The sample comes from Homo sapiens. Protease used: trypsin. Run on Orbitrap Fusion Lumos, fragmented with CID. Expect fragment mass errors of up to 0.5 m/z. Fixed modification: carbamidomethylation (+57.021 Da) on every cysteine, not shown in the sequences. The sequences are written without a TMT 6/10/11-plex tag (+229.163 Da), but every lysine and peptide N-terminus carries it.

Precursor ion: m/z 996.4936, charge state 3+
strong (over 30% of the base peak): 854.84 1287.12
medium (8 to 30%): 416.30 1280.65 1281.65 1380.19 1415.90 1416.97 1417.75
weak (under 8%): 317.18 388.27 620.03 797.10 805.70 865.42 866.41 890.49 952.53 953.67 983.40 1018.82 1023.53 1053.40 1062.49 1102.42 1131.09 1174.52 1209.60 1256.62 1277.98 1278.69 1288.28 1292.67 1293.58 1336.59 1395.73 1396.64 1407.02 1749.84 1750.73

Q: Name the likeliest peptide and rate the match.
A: SVPQSGPTVRPQEDAWASPGAYGMGGR 0.99

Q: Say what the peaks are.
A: 854.84 b14++, 1280.65 y13, 1281.65 y13 iso1, 416.30 b2, 865.42 y9, 317.18 b1, 797.10 b13++, 953.67 y18++, 388.27 a2, 866.41 y9 iso1, 1209.60 y12, 952.53 y10, 1749.84 y17, 1023.53 y11, 1018.82 b17++, 620.03 b10++, 1395.73 y14

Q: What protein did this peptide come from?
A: BAG family molecular chaperone regulator 4 (BAG4, O95429), residues 228 to 254.

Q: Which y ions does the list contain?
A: y9, y10, y11, y12, y13, y14, y17 and y18.

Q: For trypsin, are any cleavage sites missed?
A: None present.